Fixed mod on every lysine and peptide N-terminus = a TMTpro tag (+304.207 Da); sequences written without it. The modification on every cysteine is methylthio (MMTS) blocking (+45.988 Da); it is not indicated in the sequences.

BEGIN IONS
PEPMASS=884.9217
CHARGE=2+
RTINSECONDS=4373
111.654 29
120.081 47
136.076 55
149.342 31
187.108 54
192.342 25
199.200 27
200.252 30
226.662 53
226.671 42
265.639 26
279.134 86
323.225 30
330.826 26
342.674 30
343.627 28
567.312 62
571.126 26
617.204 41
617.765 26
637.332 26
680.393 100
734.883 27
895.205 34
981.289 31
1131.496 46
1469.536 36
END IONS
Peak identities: 279.134 [y2], 637.332 [b3], 1131.496 [b7], 120.081 [F immonium], 136.076 [Y immonium]
Possible identities: {"MSNYDTDLFVPY": "55%", "none of these": "45%"}

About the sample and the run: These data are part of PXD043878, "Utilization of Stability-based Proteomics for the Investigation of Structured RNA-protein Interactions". Sample: Homo sapiens. The sample: strain: LNCaP; material: nuclear lysate. Digestion: trypsin. MS/MS on Orbitrap Exploris 480, fragmentation by HCD.